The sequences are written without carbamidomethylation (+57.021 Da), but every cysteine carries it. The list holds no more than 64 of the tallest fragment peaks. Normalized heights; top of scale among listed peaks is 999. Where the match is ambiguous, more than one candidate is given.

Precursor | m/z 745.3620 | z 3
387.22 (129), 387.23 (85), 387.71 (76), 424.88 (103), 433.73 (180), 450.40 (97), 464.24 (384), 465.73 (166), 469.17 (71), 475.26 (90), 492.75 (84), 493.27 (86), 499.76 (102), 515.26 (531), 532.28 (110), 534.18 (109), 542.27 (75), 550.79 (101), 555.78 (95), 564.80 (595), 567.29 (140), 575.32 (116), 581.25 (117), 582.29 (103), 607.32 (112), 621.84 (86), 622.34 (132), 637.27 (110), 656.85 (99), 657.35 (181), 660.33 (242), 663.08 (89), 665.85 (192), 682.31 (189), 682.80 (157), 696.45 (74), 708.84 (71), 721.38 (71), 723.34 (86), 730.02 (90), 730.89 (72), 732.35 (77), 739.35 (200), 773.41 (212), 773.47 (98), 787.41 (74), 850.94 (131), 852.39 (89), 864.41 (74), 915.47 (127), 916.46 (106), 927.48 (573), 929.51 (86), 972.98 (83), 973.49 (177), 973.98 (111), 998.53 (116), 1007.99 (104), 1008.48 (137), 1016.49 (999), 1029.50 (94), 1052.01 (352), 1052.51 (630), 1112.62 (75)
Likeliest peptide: MASDEEIQGSKDAVIQDLER (0.90)
Chemical formula: C91H152N26O37S; Monoisotopic mass: 2233.0532 Da; Explained intensity: 37%; Bond coverage: 9 of 19; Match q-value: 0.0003; Order taken from the database: E6-Q8, G9-V14, D17-R20
Interpreted peaks:
387.22 129 y6²⁺
387.23 85 unassigned
387.71 76 unassigned
424.88 103 unassigned
433.73 180 unassigned
450.40 97 unassigned
464.24 384 unassigned
465.73 166 unassigned
469.17 71 unassigned
475.26 90 unassigned
492.75 84 unassigned
493.27 86 unassigned
499.76 102 unassigned
515.26 531 unassigned
532.28 110 y4
534.18 109 b5
542.27 75 unassigned
550.79 101 unassigned
555.78 95 unassigned
564.80 595 unassigned
567.29 140 unassigned
575.32 116 unassigned
581.25 117 unassigned
582.29 103 unassigned
607.32 112 unassigned
621.84 86 unassigned
622.34 132 unassigned
637.27 110 b12-H2O²⁺
656.85 99 y12-H2O²⁺
657.35 181 unassigned
660.33 242 y5
663.08 89 unassigned
665.85 192 y12²⁺
682.31 189 unassigned
682.80 157 unassigned
696.45 74 unassigned
708.84 71 unassigned
721.38 71 y13-NH3²⁺
723.34 86 unassigned
730.02 90 unassigned
730.89 72 unassigned
732.35 77 unassigned
739.35 200 prec-H2O³⁺
773.41 212 y6
773.47 98 unassigned
787.41 74 unassigned
850.94 131 y15²⁺
852.39 89 unassigned
864.41 74 unassigned
915.47 127 y16²⁺
916.46 106 unassigned
927.48 573 unassigned
929.51 86 unassigned
972.98 83 y17²⁺
973.49 177 unassigned
973.98 111 unassigned
998.53 116 unassigned
1007.99 104 y18-NH3²⁺
1008.48 137 unassigned
1016.49 999 y18²⁺
1029.50 94 unassigned
1052.01 352 y19²⁺
1052.51 630 y19²⁺ M+1
1112.62 75 unassigned

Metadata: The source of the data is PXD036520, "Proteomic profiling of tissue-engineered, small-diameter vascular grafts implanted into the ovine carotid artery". The sample derives from Ovis aries. Digestion was done with trypsin. Instrument: timsTOF Pro.